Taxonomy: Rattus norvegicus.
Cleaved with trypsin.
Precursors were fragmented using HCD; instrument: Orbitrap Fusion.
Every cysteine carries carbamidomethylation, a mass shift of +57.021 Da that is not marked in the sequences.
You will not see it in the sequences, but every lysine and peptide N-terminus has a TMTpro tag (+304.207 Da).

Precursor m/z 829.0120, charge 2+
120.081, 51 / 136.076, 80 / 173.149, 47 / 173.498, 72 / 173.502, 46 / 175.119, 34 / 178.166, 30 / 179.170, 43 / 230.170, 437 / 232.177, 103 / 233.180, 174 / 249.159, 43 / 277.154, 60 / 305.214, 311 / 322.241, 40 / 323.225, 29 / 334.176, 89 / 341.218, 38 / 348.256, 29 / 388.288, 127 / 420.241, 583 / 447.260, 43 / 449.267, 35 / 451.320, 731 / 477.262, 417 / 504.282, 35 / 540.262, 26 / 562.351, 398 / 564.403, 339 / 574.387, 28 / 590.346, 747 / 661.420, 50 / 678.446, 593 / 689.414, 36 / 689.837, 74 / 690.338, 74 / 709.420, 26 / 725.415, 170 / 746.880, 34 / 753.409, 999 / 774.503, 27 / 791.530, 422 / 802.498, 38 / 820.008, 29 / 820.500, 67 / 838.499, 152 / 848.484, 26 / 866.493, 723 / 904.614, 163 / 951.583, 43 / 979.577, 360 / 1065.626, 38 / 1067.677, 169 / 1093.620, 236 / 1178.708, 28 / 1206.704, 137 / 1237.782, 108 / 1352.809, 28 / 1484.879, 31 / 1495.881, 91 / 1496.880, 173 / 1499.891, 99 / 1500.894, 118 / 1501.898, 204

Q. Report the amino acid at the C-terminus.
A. Lysine, i.e. K.

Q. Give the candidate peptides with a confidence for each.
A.
* ISM(ox)TLLNIK (98%)

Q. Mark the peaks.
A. 451.320 [y1]; 564.403 [y2]; 678.446 [y3]; 791.530 [y4]; 904.614 [y5]; 753.409 [b4]; 866.493 [b5]; 979.577 [b6]; 1093.620 [b7]; 1206.704 [b8]; 661.420 [y3-NH3]; 774.503 [y4-NH3]; 689.414 [b4-CH4SO]; 802.498 [b5-CH4SO]; 848.484 [b5-H2O]; 725.415 [a4]; 838.499 [a5]; 951.583 [a6]; 1065.626 [a7]; 1178.708 [a8]; 820.008 [precursor-H2O(2+)]; 820.500 [precursor-NH3(2+)]; 341.218 [int. LLN]; 305.214 [whole tag]

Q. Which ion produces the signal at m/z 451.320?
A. Peak at m/z 451.320, assigned y1: the last residue (K), charge 1+.

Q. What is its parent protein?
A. Centrosomal protein 152 (Predicted) (Cep152_predicted, A6HPX1), residues 8 to 16.

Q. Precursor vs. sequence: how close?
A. The calculated m/z equals 829.0143; accordingly, the error equals -2.8 ppm.